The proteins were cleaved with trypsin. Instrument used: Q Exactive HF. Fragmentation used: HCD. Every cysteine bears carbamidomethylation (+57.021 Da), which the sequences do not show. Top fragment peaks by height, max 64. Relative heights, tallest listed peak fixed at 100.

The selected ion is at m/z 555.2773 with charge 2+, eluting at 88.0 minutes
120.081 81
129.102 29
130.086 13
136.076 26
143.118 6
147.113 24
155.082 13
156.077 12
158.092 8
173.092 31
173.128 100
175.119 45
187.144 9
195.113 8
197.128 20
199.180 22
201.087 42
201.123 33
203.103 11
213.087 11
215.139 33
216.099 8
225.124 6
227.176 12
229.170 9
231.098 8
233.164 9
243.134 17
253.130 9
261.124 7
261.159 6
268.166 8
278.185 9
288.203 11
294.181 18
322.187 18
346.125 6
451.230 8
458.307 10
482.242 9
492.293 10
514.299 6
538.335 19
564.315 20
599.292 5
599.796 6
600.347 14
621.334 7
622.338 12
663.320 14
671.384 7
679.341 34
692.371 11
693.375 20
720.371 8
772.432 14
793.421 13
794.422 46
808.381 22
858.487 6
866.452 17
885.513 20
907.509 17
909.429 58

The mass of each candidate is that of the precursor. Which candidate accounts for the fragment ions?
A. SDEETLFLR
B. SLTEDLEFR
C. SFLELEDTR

Select B (SLTEDLEFR).

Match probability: 99%
Annotation:
imm. F: 120.081
y1-NH3: 158.092
a2: 173.128
y1: 175.119
b2: 201.123
y2: 322.187
int. TED: 346.125
y3: 451.230
y4: 564.315
y5: 679.341
y6: 808.381
y7: 909.429